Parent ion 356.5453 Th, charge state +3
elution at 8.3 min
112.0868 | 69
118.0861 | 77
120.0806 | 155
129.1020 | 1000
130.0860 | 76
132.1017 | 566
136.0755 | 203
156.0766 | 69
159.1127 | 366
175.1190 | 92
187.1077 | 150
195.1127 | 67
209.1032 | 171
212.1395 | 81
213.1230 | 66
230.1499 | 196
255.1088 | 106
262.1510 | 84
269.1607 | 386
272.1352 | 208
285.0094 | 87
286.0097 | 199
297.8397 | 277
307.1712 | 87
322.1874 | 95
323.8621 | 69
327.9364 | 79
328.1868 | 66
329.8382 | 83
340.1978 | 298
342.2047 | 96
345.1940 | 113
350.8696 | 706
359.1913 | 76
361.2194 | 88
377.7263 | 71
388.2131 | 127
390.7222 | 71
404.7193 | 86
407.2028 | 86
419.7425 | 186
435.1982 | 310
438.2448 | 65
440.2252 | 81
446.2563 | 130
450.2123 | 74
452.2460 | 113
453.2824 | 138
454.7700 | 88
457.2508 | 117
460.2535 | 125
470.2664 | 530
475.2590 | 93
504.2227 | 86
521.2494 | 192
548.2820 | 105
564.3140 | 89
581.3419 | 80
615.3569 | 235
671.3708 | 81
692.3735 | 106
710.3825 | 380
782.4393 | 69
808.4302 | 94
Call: KTKEQIAHL [almost certain, 99%]
Modifications: none
Monoisotopic mass: 1066.6135 Da
Error: +0.5 ppm
Backbone bonds with an ion: 8 of 8
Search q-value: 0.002
Observed mass: 1066.614 Da
Residues whose order the peaks leave open: none
Annotated peaks:
132.10,y1
212.14,b2-H2O
213.12,b2-NH3
230.15,b2
269.16,y2
322.19,y3-H2O
340.20,y3
350.87,precursor-NH3³⁺
359.19,internal TKE
419.74,y7²⁺
453.28,y4
460.25,b8-NH3²⁺
470.27,y8²⁺
564.31,y5-NH3
581.34,y5
692.37,y6-H2O
710.38,y6
782.44,b7-NH3

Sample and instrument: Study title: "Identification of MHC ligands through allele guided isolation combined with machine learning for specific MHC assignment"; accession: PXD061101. This sample is of Homo sapiens origin. Sample conditions: strain: LP-1; material: cell line MHC class I immunopeptides; extract: 20% acetonitrile C18 elution. Data were acquired on peptides that had not been treated with a protease. Run on Q Exactive, fragmented with HCD.